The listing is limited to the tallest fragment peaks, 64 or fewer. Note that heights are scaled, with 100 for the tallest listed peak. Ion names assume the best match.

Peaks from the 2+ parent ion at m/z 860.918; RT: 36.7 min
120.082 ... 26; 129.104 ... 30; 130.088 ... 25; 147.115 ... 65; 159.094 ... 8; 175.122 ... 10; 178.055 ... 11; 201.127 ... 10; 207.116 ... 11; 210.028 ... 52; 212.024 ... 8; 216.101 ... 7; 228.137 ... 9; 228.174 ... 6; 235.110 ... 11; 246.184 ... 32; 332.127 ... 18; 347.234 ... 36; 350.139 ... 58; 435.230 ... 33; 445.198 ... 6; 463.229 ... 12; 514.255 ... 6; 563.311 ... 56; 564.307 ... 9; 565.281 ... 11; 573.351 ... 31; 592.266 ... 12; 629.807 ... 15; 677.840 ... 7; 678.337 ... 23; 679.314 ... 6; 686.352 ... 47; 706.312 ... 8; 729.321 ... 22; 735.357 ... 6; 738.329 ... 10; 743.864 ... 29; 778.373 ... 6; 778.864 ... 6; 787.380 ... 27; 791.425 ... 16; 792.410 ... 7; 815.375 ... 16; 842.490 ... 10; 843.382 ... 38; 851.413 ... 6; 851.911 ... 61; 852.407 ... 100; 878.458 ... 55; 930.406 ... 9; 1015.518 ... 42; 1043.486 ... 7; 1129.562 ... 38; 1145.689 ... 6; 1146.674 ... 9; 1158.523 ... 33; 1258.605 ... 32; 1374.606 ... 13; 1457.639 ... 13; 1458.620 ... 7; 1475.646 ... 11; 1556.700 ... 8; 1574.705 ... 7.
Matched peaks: imm. F = 120.082, y1-H2O = 129.104, y1-NH3 = 130.088, y1 = 147.115, int SL = 201.127, a2 = 207.116, y2-H2O = 228.174, b2 = 235.110, y2 = 246.184, b3-H2O = 332.127, y3 = 347.234, b3 = 350.139, a4 = 435.230, int SDIE = 445.198, b4 = 463.229, y5 = 563.311, y10++ = 565.281, b5 = 592.266, y11++ = 629.807, y12-NH3++ = 677.840, y6 = 678.337, y12++ = 686.352, b6 = 706.312, b13-H2O++ = 729.321, y13-NH3++ = 735.357, b13++ = 738.329, y13++ = 743.864, y14-H2O++ = 778.373, y14-NH3++ = 778.864, y14++ = 787.380, y7 = 791.425, p-H2O++ = 851.911, p-NH3++ = 852.407, y8 = 878.458, b8 = 930.406, y9 = 1015.518, b9 = 1043.486, y10 = 1129.562, b10 = 1158.523, y11 = 1258.605, b12 = 1374.606, b13-H2O = 1457.639, b13-NH3 = 1458.620, b13 = 1475.646, b14-H2O = 1556.700, b14 = 1574.705
Best match: FSDIENHSLDSETVK [99%]
Mods: none | Elemental formula: C73H113N19O29 | Monoisotopic mass: 1719.7952 Da | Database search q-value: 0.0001 | Protein match: GntR family transcriptional regulator (CKN69_06450, A0A2R8A3E7) | Measured neutral mass: 1719.821 Da

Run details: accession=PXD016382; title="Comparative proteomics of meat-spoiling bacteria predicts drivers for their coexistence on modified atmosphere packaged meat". Sample conditions: material: bacterial cells; medium: meat simulation medium; time: exponential growth phase. Peptides were produced with trypsin as the protease. Acquired on Q Exactive HF-X with HCD.